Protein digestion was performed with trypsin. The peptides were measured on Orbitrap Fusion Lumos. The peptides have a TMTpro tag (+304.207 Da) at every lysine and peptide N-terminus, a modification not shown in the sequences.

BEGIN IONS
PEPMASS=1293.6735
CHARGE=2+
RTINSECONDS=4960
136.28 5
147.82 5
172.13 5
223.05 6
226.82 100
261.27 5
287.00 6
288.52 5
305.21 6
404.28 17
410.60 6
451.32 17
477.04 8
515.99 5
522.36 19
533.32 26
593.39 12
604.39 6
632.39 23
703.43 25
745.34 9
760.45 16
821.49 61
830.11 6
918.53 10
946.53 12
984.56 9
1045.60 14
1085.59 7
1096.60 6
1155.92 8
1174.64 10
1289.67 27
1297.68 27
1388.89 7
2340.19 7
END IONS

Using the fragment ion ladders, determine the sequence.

Precursor (2+) at m/z 1293.6735: neutral mass 2585.332 Da.

Start at 19.018 (water plus a proton) and follow the y series from the C-terminus:
y1 451.32: +432.30 = K(+304.21)
y2 522.36: +71.04 = A
y3 593.39: +71.03 = A
y5 821.49: +228.10 = a gap, perhaps D + L/I, or E + V, or M + P, or N + N
y6 984.56: +163.07 = Y
y7 1085.59: +101.03 = T
y9 1297.68: +212.09 = a gap, perhaps D + P
Spacing between the final y ion and MH+: 1288.66 = residues left unassigned

We read the b series from the N-terminus, starting from a proton (1.007):
b1 404.28: +403.27 = V with the terminal +304.21
b2 533.32: +129.04 = E
b3 632.39: +99.07 = V
b4 703.43: +71.04 = A
b5 760.45: +57.02 = G
b6 946.53: +186.08 = W
b7 1045.60: +99.07 = V
b8 1174.64: +129.04 = E
b9 1289.67: +115.03 = D

So far the sequence reads VEVAGWVED{212.09}TY{228.10}AAK, with masses in place of the unread parts.

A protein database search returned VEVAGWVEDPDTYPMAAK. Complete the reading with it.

212.09 Da is PD, whose residues add up to 212.080.
228.10 Da is PM, whose residues add up to 228.093.
Calculated mass 2585.333 Da; observed 2585.332 Da.

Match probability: 0.99
Fragment ions: 305.21 (cleaved tag), 404.28 (b1), 451.32 (y1), 522.36 (y2), 533.32 (b2), 593.39 (y3), 604.39 (a3), 632.39 (b3), 703.43 (b4), 760.45 (b5), 821.49 (y5), 918.53 (a6), 946.53 (b6), 984.56 (y6), 1045.60 (b7), 1085.59 (y7), 1174.64 (b8), 1289.67 (b9), 1297.68 (y9)